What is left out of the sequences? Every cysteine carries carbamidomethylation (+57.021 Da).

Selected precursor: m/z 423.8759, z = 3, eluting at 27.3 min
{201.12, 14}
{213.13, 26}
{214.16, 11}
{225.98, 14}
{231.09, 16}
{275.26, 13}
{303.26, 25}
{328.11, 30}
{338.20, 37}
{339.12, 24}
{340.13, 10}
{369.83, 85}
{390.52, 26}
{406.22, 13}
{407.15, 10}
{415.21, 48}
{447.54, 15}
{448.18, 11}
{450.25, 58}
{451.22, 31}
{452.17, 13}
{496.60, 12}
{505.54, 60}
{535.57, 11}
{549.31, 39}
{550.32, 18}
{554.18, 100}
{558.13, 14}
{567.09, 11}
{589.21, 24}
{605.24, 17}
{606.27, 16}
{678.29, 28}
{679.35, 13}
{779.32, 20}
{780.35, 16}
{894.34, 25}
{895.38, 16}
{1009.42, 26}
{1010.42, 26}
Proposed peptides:
  YPDDTEVFKR 0.99
Bond coverage: 8 of 9; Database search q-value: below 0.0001; From protein: Uncharacterized lipoprotein YerH (yerH, O34629); Residues: 293-302; Order not fixed by the main ion series: K9-R10
Peak annotations: 275.26 y4++ | 303.26 y2 | 369.83 y9+++ | 390.52 y6++ | 447.54 y7++ | 450.25 y3 | 505.54 y8++ | 549.31 y4 | 550.32 y4 13C | 554.18 y9++ | 678.29 y5 | 679.35 y5 13C | 779.32 y6 | 894.34 y7 | 895.38 y7 13C | 1009.42 y8

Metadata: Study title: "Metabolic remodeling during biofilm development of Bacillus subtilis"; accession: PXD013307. Sampled organism(s): Bacillus subtilis subsp. subtilis NCIB 3610 = ATCC 6051 = DSM 10. Sample details: strain: NCIB 3610; material: pellicle biofilm cells; time: 32 h. Digestion was done with trypsin. Tandem mass spectra were obtained by HCD. Expect fragment mass errors of up to 0.5 m/z.